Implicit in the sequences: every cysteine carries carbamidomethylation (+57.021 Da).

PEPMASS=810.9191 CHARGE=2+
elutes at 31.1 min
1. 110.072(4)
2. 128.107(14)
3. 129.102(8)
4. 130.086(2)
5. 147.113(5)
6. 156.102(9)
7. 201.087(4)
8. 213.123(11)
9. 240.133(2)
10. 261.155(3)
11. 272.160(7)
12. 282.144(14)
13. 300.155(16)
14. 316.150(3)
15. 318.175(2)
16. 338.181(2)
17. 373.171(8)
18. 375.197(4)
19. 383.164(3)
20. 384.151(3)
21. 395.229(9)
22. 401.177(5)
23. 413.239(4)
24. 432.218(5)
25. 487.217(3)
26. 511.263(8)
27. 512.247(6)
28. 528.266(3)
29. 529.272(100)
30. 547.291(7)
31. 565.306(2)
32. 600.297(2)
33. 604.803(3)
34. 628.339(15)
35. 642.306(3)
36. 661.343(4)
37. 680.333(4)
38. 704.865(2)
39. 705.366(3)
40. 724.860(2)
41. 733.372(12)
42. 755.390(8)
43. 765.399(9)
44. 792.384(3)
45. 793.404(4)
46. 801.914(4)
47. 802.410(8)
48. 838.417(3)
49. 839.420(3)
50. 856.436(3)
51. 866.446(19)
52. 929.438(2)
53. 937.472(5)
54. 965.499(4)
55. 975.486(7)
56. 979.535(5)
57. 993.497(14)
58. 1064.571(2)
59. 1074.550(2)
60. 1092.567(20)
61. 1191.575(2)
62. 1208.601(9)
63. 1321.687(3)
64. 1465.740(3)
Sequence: [+42.0106]-IGSLDNITHVPGGGNK (fairly confident)
Modifications: acetylation on the N-terminus | Formula: C69H113N21O24 | Calculated monoisotopic mass: 1619.8267 Da | Error: -1.9 ppm | Bonds covered: 15 of 15 | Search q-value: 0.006 | Neutral mass: 1619.824 Da | Residues the ladder does not order: none
Matched peaks: 147.11 (y1+), 261.16 (y2+), 318.18 (y3+), 375.20 (y4+), 432.22 (y5+), 529.27 (y6+), 628.34 (y7+), 765.40 (y8+), 866.45 (y9+), 979.54 (y10+), 547.29 (y11++), 1208.60 (y12+), 604.80 (y12++), 1321.69 (y13+), 661.34 (y13++), 704.87 (y14++), 1465.74 (y15+), 733.37 (y15++), 156.10 (b1+), 213.12 (b2+), 300.16 (b3+), 413.24 (b4+), 528.27 (b5+), 642.31 (b6+), 755.39 (b7+), 856.44 (b8+), 993.50 (b9+), 1092.57 (b10+), 129.10 (y1-H2O+), 130.09 (y1-NH3+), 512.25 (y6-NH3+), 1191.58 (y12-NH3+), 724.86 (y15-NH3++), 282.14 (b3-H2O+), 395.23 (b4-H2O+), 839.42 (b8-NH3+), 975.49 (b9-H2O+), 1074.55 (b10-H2O+), 128.11 (a1+), 272.16 (a3+), 965.50 (a9+), 1064.57 (a10+), 801.91 (prec-H2O++), 802.41 (prec-NH3++), 316.15 (SLD internal), 338.18 (THV internal), 373.17 (GSLD internal), 383.16 (PGGGN internal), 110.07 (immonium H), 705.37 (y14++ isotope)

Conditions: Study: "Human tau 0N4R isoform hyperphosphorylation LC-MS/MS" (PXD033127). Origin (species): Homo sapiens. Enzyme used for proteolysis: trypsin. The measurements were made on Q Exactive.